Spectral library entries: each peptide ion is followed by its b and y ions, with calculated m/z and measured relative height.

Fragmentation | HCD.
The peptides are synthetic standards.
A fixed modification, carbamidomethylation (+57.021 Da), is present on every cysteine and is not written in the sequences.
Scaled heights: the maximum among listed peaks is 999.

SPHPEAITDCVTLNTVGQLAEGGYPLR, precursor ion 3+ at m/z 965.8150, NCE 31
mz 175.1190 intensity 120 y1
mz 322.1510 intensity 50 b3
mz 385.2558 intensity 360 y3
mz 548.3191 intensity 40 y4
mz 554.7401 intensity 80 b10^2
mz 604.2742 intensity 40 b11^2
mz 619.2834 intensity 30 b6
mz 654.7981 intensity 100 b12^2
mz 662.3621 intensity 400 y6
mz 732.3675 intensity 150 b7
mz 791.4046 intensity 240 y7
mz 818.8854 intensity 40 b15^2
mz 833.4152 intensity 50 b8
mz 862.4418 intensity 539 y8
mz 948.4421 intensity 130 b9
mz 975.5258 intensity 230 y9
mz 1103.5844 intensity 130 y10
mz 1108.4728 intensity 130 b10
mz 1117.5415 intensity 30 b21^2
mz 1160.6058 intensity 999 y11
mz 1207.5413 intensity 160 b11
mz 1259.6743 intensity 250 y12
mz 1304.6211 intensity 40 b25^2
mz 1308.5889 intensity 140 b12
mz 1360.7219 intensity 150 y13
mz 1474.7649 intensity 140 y14

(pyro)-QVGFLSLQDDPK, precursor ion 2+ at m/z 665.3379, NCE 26
mz 147.1128 intensity 20 y1
mz 211.1077 intensity 20 b2
mz 244.1656 intensity 380 y2
mz 268.1292 intensity 20 b3
mz 359.1925 intensity 50 y3
mz 415.1976 intensity 659 b4
mz 458.2427 intensity 50 y8^2
mz 474.2195 intensity 90 y4
mz 528.2817 intensity 140 b5
mz 531.7769 intensity 10 y9^2
mz 560.2877 intensity 10 y10^2
mz 602.2780 intensity 180 y5
mz 615.3137 intensity 80 b6
mz 715.3621 intensity 240 y6
mz 802.3941 intensity 999 y7
mz 915.4782 intensity 579 y8

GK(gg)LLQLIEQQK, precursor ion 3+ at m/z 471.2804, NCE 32
mz 147.1128 intensity 70 y1
mz 263.6710 intensity 50 b4^2
mz 275.1714 intensity 190 y2
mz 300.1666 intensity 170 b2
mz 323.1819 intensity 80 y5^2
mz 327.7003 intensity 80 b5^2
mz 379.7240 intensity 10 y6^2
mz 403.2299 intensity 150 y3
mz 413.2507 intensity 539 b3
mz 526.3348 intensity 370 b4
mz 532.2725 intensity 999 y4
mz 645.3566 intensity 919 y5
mz 654.3933 intensity 470 b5
mz 758.4407 intensity 529 y6
mz 767.4774 intensity 290 b6
mz 886.4993 intensity 90 y7
mz 999.5833 intensity 10 y8

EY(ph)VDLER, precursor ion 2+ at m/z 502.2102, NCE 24
mz 175.1190 intensity 220 y1
mz 304.1616 intensity 490 y2
mz 373.0795 intensity 160 b2
mz 417.2456 intensity 450 y3
mz 437.6890 intensity 20 y6^2
mz 532.2725 intensity 999 y4
mz 587.1749 intensity 10 b4
mz 631.3409 intensity 599 y5
mz 874.3706 intensity 80 y6

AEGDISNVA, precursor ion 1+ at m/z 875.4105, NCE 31
mz 201.0870 intensity 460 b2
mz 258.1085 intensity 110 b3
mz 373.1354 intensity 999 b4
mz 486.2195 intensity 220 b5
mz 573.2515 intensity 190 b6
mz 687.2944 intensity 250 b7
mz 786.3629 intensity 410 b8

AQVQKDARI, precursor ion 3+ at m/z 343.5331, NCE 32
mz 200.1030 intensity 200 b2
mz 288.2030 intensity 70 y2
mz 299.1714 intensity 10 b3
mz 301.6847 intensity 50 y5^2
mz 359.2401 intensity 999 y3
mz 365.7140 intensity 20 y6^2
mz 415.2481 intensity 50 y7^2
mz 474.2671 intensity 719 y4
mz 602.3621 intensity 519 y5
mz 730.4206 intensity 310 y6
mz 741.3890 intensity 40 b7
mz 829.4890 intensity 30 y7

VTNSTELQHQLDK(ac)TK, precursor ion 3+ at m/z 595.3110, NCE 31
mz 147.1128 intensity 90 y1
mz 201.1234 intensity 290 b2
mz 248.1605 intensity 140 y2
mz 418.2660 intensity 170 y3
mz 456.2509 intensity 100 y7^2
mz 533.2930 intensity 160 y4
mz 576.8222 intensity 120 y9^2
mz 641.3435 intensity 210 y10^2
mz 646.3770 intensity 130 y5
mz 691.8674 intensity 380 y11^2
mz 735.3834 intensity 539 y12^2
mz 774.4356 intensity 190 y6
mz 792.4048 intensity 999 y13^2
mz 842.9286 intensity 709 y14^2
mz 911.4945 intensity 360 y7
mz 1039.5531 intensity 170 y8
mz 1152.6372 intensity 130 y9
mz 1281.6797 intensity 80 y10
mz 1382.7274 intensity 20 y11

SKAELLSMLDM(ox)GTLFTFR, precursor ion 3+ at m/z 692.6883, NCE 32
mz 175.1190 intensity 270 y1
mz 216.1343 intensity 250 b2
mz 285.6554 intensity 10 y4^2
mz 287.1714 intensity 70 b3
mz 322.1874 intensity 180 y2
mz 342.1974 intensity 20 y5^2
mz 365.2107 intensity 30 b7^2
mz 416.2140 intensity 120 b4
mz 423.2350 intensity 480 y3
mz 494.7497 intensity 10 y8^2
mz 529.2980 intensity 220 b5
mz 570.3035 intensity 999 y4
mz 608.8052 intensity 30 y10^2
mz 618.3041 intensity 10 b11^2
mz 642.3821 intensity 310 b6
mz 683.3875 intensity 749 y5
mz 729.4141 intensity 270 b7
mz 784.4352 intensity 300 y6
mz 841.4567 intensity 829 y7
mz 860.4546 intensity 300 b8
mz 973.5387 intensity 90 b9
mz 988.4921 intensity 140 y8
mz 1088.5657 intensity 150 b10
mz 1103.5190 intensity 220 y9
mz 1216.6030 intensity 50 y10
mz 1434.6755 intensity 10 y12